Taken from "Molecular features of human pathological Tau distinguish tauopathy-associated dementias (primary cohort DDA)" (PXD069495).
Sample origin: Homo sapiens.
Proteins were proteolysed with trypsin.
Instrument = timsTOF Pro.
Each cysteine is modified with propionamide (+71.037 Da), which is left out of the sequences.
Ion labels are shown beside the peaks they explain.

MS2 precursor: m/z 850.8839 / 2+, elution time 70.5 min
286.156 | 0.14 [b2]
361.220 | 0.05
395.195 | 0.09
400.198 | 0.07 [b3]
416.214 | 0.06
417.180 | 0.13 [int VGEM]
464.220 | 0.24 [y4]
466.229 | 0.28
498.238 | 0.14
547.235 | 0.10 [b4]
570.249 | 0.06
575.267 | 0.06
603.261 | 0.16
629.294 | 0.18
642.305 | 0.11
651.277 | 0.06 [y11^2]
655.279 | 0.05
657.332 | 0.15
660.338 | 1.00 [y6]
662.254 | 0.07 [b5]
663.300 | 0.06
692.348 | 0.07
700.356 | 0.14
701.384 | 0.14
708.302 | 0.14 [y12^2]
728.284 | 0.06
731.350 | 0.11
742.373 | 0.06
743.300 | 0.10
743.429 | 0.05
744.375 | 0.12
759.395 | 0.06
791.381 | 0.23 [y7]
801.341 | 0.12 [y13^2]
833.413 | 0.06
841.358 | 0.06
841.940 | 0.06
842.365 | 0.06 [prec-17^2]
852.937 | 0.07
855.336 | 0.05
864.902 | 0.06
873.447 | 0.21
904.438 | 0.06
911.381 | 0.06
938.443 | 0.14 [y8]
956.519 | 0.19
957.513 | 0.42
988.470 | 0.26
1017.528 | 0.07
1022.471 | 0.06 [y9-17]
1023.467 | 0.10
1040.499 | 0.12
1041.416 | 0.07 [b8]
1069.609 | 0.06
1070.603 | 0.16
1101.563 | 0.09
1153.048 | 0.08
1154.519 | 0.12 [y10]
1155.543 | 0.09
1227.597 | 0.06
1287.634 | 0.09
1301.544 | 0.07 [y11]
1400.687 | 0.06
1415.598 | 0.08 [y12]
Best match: VWNM(ox)DTFMPVGEMK - high, 99%
Molecular formula: C75H113N17O22S3
Calculated monoisotopic mass: 1699.7408 Da
Mass error: +7.3 ppm
Intensity explained: 37%
Backbone bonds with an ion: 9 of 13
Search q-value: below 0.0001
Protein match: Kinesin-like protein KIF21A (KIF21A, Q7Z4S6)
Location: 1610-1623
Stretches of unproven order: P9-V10, G11-K14